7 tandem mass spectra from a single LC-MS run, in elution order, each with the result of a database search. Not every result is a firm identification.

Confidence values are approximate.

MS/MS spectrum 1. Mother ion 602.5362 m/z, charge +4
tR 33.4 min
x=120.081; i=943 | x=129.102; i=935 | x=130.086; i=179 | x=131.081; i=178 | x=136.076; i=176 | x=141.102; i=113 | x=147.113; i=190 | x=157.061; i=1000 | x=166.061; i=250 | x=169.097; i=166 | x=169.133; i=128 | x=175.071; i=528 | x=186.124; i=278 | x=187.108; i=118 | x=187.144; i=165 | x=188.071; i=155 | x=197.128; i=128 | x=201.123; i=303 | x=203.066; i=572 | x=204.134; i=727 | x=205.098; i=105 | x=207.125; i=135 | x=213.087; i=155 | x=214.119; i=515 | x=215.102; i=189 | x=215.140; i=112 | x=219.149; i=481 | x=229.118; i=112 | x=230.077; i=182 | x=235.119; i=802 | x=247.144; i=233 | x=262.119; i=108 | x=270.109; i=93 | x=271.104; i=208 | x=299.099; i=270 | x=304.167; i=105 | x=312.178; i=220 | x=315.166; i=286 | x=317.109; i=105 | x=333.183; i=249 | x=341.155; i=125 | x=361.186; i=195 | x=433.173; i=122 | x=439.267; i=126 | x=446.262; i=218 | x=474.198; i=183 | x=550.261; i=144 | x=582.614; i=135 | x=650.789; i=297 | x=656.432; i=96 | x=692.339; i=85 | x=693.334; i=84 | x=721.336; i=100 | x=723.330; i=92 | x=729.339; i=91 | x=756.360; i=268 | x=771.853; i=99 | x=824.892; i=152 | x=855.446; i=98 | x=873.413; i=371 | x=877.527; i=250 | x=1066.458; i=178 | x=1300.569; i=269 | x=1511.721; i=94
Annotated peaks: y(1) at 147.113 | y(2) at 204.134 | y(4) at 446.262 | y(13) at 1511.721 | y(13)^2 at 756.360 | y(14)^2 at 824.892 | y(14)^3 at 550.261 | y(15)^2 at 873.413 | y(15)^3 at 582.614 | b(2) at 203.066 | b(4) at 317.109 | y(1)-18 at 129.102 | y(1)-17 at 130.086 | y(2)-18 at 186.124 | y(2)-17 at 187.108 | y(3)-18 at 315.166 | b(4)-18 at 299.099 | a(2) at 175.071 | internal-GGV at 214.119 | internal-DGG at 230.077 | internal-GVF at 304.167 | internal-GGVF at 361.186 | internal-PGYD at 433.173 | internal-PHSENR at 721.336 | immonium F at 120.081 | immonium Y at 136.076
Match: SDGGVFVPHSENRFPGYDIEGK (90%)

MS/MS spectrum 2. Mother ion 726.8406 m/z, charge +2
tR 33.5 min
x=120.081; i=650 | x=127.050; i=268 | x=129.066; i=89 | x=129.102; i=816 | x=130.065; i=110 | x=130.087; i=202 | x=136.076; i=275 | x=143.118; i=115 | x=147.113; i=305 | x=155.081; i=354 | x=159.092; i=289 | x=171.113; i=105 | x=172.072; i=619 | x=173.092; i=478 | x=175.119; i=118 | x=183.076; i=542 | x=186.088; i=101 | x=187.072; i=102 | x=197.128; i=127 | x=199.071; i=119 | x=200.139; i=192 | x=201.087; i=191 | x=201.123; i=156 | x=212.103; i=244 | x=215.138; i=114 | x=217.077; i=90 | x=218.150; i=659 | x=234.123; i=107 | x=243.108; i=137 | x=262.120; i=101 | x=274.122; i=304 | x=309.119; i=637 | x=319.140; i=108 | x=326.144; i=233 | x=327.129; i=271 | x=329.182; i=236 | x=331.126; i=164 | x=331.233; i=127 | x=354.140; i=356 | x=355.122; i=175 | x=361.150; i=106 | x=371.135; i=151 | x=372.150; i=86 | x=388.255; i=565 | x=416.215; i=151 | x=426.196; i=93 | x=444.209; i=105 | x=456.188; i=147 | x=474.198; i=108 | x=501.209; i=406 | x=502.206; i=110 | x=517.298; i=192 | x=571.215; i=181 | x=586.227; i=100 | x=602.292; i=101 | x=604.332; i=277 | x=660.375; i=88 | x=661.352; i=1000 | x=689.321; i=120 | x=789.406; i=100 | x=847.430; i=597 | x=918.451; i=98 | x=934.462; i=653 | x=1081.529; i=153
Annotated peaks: y(1) at 147.113 | y(2) at 218.150 | y(3) at 331.233 | y(4) at 388.255 | y(5) at 517.298 | y(6) at 604.332 | y(7) at 661.352 | y(8) at 847.430 | y(9) at 934.462 | y(10) at 1081.529 | b(2) at 201.087 | b(4) at 372.150 | y(1)-18 at 129.102 | y(1)-17 at 130.087 | y(2)-18 at 200.139 | y(2)-17 at 201.123 | b(2)-18 at 183.076 | b(4)-18 at 354.140 | b(4)-17 at 355.122 | b(5)-18 at 501.209 | a(2) at 173.092 | internal-AG at 129.066 | internal-GI-28 at 143.118 | internal-GI at 171.113 | internal-GN at 172.072 | internal-EG at 187.072 | internal-NF-28 at 234.123 | internal-AGN at 243.108 | internal-NF at 262.120 | internal-GNF at 319.140 | internal-GSEG at 331.126 | immonium F at 120.081 | immonium W at 159.092
Match: EAGNFSWGSEGIAK (99%)

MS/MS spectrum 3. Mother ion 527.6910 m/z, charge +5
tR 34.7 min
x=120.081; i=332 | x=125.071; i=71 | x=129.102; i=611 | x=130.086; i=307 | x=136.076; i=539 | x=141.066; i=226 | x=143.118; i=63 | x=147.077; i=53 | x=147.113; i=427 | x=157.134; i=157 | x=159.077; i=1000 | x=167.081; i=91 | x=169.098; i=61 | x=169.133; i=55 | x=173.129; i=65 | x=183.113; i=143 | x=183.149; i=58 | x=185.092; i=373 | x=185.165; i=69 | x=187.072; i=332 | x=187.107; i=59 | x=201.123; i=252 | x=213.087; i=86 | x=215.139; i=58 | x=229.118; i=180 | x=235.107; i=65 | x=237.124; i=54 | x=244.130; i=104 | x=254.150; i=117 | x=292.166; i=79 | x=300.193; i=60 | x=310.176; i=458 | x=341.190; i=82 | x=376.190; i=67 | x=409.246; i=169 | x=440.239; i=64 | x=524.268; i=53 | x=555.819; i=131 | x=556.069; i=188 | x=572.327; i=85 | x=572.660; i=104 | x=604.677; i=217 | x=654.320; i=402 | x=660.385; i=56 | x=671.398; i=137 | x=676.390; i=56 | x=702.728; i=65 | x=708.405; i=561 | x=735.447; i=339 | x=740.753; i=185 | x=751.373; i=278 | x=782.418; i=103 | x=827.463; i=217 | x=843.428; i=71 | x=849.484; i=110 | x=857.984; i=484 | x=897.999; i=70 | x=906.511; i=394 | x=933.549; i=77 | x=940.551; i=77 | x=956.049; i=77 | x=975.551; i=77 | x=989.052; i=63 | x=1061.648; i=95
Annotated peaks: y(1) at 147.113 | y(2) at 310.176 | y(3) at 409.246 | y(4) at 524.268 | y(8) at 975.551 | y(11)^2 at 671.398 | y(12)^2 at 735.447 | y(18)^3 at 708.405 | y(19)^3 at 740.753 | b(2) at 187.072 | y(1)-18 at 129.102 | y(1)-17 at 130.086 | y(2)-18 at 292.166 | y(2)-17^2 at 147.077 | a(2) at 159.077 | internal-PSR at 341.190 | internal-PSRPTD at 654.320 | immonium Y at 136.076
Match: DAIDPPSRPTDKPLRLPLQDVYK (90%)

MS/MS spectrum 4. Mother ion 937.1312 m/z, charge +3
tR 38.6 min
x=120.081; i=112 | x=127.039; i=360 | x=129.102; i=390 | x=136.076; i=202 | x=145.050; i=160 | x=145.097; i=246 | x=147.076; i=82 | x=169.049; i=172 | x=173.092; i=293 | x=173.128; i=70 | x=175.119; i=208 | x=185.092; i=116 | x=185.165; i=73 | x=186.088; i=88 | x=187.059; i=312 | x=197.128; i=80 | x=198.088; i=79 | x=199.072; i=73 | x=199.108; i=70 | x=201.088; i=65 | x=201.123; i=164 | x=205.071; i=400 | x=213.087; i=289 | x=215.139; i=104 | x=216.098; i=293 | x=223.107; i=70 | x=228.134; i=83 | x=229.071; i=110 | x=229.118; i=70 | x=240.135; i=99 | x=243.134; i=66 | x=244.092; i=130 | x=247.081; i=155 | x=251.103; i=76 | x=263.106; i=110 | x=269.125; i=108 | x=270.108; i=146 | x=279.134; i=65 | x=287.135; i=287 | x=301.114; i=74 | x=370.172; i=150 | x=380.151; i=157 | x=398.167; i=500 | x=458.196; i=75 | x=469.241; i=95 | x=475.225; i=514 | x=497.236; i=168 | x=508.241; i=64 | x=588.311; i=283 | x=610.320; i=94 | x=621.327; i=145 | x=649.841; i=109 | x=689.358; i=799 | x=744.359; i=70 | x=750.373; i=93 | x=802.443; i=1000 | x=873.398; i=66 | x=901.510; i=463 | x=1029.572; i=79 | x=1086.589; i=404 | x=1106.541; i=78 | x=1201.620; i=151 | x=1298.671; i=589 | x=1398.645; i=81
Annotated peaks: y(1) at 175.119 | y(4) at 475.225 | y(5) at 588.311 | y(6) at 689.358 | y(7) at 802.443 | y(8) at 901.510 | y(9) at 1029.572 | y(10) at 1086.589 | y(11) at 1201.620 | y(12) at 1298.671 | y(12)^2 at 649.841 | b(2) at 173.092 | b(11) at 1106.541 | b(13) at 1398.645 | y(2)-17 at 287.135 | b(4)-18 at 370.172 | b(8)-18 at 744.359 | b(9)-18 at 873.398 | a(2) at 145.097 | internal-SL-28 at 173.128 | internal-PD-28 at 185.092 | internal-GQ at 186.088 | internal-IT-18 at 197.128 | internal-SQ-18 at 198.088 | internal-SL at 201.123 | internal-PD at 213.087 | internal-IT at 215.139 | internal-SQ at 216.098 | internal-SY-28 at 223.107 | internal-QV at 228.134 | internal-LE at 243.134 | internal-NE at 244.092 | internal-SY at 251.103 | internal-PDG at 270.108 | internal-DGQ at 301.114 | internal-PDGQ at 398.167 | internal-PDGQV at 497.236 | internal-EKSY at 508.241 | internal-PDGQVI at 610.320 | immonium Y at 136.076
Match: TASQSSSLEKSYELPDGQVITIGNER (99%)

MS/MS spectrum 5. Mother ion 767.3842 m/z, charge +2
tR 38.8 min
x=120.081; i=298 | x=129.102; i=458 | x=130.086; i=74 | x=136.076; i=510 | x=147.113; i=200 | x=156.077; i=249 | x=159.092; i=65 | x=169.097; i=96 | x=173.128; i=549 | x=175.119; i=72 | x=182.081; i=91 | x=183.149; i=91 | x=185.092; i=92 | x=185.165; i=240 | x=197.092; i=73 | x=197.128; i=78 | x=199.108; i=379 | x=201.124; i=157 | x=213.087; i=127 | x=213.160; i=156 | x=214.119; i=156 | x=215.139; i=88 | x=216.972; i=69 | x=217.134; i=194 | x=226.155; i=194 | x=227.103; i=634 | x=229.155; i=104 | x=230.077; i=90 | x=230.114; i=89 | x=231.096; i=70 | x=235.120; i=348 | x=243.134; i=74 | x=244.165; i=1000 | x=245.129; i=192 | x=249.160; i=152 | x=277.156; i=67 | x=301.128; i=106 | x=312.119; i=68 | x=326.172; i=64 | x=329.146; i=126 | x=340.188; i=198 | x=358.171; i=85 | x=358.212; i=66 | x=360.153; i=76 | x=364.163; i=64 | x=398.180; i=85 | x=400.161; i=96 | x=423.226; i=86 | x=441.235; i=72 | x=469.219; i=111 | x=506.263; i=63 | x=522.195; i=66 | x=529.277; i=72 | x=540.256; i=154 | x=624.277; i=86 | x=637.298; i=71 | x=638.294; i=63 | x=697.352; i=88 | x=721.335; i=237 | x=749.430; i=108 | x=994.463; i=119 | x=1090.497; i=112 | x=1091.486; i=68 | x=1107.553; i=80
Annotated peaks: y(1) at 147.113 | y(2) at 244.165 | y(4) at 506.263 | y(5) at 637.298 | y(8) at 994.463 | y(9) at 1107.553 | b(2) at 201.124 | y(1)-18 at 129.102 | y(1)-17 at 130.086 | y(2)-18 at 226.155 | a(2) at 173.128 | internal-VPE at 326.172 | internal-PEL at 340.188 | internal-TQQ at 358.171 | internal-FDP at 360.153 | internal-PELT at 441.235 | internal-PELTQQ at 697.352 | immonium F at 120.081
Match: TVPELTQQMFDPK (99%)

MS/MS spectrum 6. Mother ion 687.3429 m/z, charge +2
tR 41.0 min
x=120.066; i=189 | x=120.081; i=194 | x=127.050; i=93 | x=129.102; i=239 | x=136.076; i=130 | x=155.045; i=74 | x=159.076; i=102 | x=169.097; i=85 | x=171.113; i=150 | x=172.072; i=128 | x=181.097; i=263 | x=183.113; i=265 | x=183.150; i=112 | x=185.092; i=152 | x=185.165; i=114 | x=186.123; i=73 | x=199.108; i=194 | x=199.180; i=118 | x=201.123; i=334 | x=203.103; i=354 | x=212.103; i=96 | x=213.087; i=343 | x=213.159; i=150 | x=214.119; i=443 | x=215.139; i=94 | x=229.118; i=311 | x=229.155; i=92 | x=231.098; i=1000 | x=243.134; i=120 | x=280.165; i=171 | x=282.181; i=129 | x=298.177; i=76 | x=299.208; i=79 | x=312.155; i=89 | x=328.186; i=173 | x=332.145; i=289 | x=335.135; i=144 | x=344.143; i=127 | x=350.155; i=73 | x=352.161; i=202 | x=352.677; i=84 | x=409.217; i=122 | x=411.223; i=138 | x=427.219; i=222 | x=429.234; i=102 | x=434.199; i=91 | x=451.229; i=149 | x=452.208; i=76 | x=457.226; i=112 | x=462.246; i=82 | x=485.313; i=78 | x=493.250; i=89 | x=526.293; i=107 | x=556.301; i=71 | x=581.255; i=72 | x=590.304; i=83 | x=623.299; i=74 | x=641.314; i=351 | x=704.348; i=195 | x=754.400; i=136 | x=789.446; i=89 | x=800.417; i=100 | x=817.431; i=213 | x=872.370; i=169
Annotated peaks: y(1) at 120.066 | y(3) at 350.155 | b(2) at 172.072 | y(2)-18 at 231.098 | y(3)-18 at 332.145 | b(2)-17 at 155.045 | b(4)-18 at 352.161 | b(5)-18 at 451.229 | b(5)-17 at 452.208 | b(6)-17 at 581.255 | internal-PTV-18 at 280.165 | internal-PTV at 298.177 | internal-VEV at 328.186 | internal-EVD at 344.143 | internal-PTVE at 427.219 | internal-TVEV at 429.234 | internal-EVDI at 457.226 | internal-PTVEVD at 641.314
Match: GNPTVEVDIVTET (60%)

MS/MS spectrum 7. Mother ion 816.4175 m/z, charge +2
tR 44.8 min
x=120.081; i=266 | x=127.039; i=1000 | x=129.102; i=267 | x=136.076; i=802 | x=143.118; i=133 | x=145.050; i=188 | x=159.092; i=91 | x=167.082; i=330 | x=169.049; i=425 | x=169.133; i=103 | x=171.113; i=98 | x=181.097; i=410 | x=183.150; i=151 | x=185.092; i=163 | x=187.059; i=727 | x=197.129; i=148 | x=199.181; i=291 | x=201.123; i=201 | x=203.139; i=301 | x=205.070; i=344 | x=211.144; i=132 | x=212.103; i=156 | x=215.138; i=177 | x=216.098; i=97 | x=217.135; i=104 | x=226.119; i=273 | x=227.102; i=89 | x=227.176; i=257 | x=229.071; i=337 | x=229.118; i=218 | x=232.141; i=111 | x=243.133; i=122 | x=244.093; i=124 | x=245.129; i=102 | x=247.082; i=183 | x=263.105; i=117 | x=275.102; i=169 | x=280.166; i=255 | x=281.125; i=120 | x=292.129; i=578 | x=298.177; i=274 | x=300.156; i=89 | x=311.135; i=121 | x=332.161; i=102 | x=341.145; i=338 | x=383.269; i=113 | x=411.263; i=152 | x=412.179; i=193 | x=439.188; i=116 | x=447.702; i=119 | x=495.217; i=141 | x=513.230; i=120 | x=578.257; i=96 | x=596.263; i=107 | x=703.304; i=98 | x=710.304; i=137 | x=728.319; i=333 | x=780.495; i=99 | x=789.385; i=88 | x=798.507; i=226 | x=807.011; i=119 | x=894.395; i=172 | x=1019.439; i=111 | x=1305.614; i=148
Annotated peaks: y(2) at 203.139 | b(2) at 292.129 | b(6) at 703.304 | b(9) at 1019.439 | b(2)-17 at 275.102 | immonium Y at 136.076
Match: YQPQDATTNPSLILA (75%)

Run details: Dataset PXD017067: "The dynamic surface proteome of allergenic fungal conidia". Sample details: organism: Alternaria alternata; material: resting conidia. Protein digestion was performed with trypsin. MS/MS acquired on Q Exactive.